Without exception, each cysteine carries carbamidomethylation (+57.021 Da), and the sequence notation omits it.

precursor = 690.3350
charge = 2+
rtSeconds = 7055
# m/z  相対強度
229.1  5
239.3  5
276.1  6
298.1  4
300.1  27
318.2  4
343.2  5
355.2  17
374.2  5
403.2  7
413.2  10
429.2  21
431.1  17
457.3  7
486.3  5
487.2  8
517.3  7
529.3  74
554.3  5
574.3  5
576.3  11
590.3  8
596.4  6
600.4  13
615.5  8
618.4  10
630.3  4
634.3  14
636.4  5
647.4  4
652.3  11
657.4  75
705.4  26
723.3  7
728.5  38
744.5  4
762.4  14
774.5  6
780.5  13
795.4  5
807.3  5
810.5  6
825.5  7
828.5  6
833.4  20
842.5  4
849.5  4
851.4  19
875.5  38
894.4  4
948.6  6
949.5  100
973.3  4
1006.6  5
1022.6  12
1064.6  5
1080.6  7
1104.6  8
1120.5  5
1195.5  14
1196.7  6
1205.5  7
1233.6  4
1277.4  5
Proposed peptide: AGMGGMFAGAPGVTR (99%)
Modifications: none; Formula: C58H94N18O17S2; Calculated monoisotopic mass: 1378.6486 Da; Explained intensity: 56%; Backbone bonds with an ion: 9 of 14; Organism: Leishmania donovani; Order not shown by the fragments: A1-M3, P11-V13
Fragment assignments: 276.1 [y2] | 529.3 [y5] | 600.4 [y6] | 657.4 [y7] | 728.5 [y8] | 875.5 [y9] | 1006.6 [y10] | 1120.5 [y12] | 374.2 [b5] | 652.3 [b7] | 723.3 [b8] | 780.5 [b9] | 851.4 [b10] | 1104.6 [b13] | 1205.5 [b14] | 429.2 [y9-H2O++] | 1233.6 [y13-H2O] | 300.1 [b4-NH3] | 487.2 [b6-H2O] | 634.3 [b7-H2O] | 705.4 [b8-H2O] | 762.4 [b9-H2O] | 833.4 [b10-H2O]

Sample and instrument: The sample analysed here came from Leishmania donovani. Conditions of this sample: strain: HU3; material: promastigote cells; time: mid-logarithmic growth phase; medium: RPMI with 10% fetal bovine serum and hemin. The proteins had been digested by trypsin. Mass spectrometer used: LTQ Orbitrap Velos. Fragment masses are of low resolution, good to about 0.5 m/z.